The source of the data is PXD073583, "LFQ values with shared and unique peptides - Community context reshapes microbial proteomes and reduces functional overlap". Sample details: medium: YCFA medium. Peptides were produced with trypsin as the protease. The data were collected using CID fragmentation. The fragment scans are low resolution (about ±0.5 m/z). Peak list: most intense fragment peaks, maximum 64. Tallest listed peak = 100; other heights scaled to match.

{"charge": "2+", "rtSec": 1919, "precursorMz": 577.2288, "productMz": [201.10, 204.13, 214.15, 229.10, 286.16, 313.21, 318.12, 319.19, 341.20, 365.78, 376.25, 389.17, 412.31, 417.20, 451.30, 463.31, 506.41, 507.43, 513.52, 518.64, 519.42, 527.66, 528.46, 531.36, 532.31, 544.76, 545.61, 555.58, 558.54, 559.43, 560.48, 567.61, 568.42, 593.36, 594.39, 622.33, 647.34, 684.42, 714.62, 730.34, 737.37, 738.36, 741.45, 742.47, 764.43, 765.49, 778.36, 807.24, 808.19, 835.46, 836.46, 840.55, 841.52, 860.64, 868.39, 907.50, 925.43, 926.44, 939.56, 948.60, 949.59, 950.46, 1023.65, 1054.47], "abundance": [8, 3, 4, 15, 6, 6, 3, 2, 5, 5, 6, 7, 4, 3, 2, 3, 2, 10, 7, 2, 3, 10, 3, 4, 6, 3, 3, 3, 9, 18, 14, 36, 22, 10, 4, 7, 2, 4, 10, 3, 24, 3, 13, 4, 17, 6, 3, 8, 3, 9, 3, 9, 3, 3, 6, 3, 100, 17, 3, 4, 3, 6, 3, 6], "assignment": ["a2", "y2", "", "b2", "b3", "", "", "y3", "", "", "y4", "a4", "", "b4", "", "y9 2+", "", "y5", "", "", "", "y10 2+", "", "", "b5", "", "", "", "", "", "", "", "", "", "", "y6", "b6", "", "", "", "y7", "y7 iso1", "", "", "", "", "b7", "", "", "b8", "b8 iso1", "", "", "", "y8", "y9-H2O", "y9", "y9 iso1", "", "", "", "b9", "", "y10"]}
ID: VEGMDDMGN(+0.98)GK
ID confidence: 98%
Chemical formula: C44H72N12O20S2
Mass error: +0.3 ppm
Intensity explained: 50%
Cleavages seen: 9 of 10
Protein: Elongation factor G (fusA, A0A1M5ZRX4)
Protein positions: 643-653
Protein's organism: Butyrivibrio fibrisolvens
Observed mass: 1152.443 Da